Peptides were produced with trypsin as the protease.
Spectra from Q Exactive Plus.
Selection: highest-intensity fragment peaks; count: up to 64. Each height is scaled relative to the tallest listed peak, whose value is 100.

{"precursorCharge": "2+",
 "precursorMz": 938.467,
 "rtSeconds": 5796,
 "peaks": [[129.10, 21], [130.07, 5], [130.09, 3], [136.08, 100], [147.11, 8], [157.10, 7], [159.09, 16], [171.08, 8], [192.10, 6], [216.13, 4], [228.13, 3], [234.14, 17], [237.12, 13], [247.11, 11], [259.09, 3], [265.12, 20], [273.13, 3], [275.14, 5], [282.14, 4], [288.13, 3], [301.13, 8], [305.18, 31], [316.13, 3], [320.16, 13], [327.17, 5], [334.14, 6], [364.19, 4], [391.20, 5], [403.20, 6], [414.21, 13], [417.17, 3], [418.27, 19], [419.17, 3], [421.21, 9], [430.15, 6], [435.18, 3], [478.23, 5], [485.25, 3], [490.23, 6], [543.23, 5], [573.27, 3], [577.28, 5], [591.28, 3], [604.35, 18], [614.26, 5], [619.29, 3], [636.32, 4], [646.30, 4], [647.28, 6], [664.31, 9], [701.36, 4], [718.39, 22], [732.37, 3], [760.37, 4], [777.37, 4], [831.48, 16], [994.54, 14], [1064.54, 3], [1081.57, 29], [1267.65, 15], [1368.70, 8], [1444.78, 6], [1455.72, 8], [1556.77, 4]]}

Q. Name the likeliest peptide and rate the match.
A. GVYTSTWSYLNWIASK
Probability: 99%
Other possibilities: none found

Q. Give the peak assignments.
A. immonium Y = 136.08 | y3 = 305.18 | y9 = 1081.57 | y6 = 718.39 | a2 = 129.10 | int(YT) = 265.12 | y4 = 418.27 | y5 = 604.35 | y2 = 234.14 | y7 = 831.48 | immonium W = 159.09 | y10 = 1267.65 | y8 = 994.54 | int(YT-CO) = 237.12 | int(LNW) = 414.21 | b3 = 320.16 | int(YT-H2O) = 247.11 | b4 = 421.21 | y12 = 1455.72 | y1 = 147.11 | int(NW) = 301.13 | y11 = 1368.70 | b2 = 157.10 | b4-H2O = 403.20 | b5-H2O = 490.23 | int(SYLN) = 478.23 | int(YLNW) = 577.28 | y13 = 1556.77 | y2-H2O = 216.13 | int(VYT) = 364.19 | y6-NH3 = 701.36 | b6-H2O = 591.28 | y1-NH3 = 130.09 | int(TW) = 288.13 | int(NW-CO) = 273.13 | int(LN) = 228.13 | y9-NH3 = 1064.54 | int(NWIA) = 485.25

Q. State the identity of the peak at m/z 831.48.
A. That's y7 at m/z 831.48, in other words the last 7 residues (LNWIASK), charge 1+.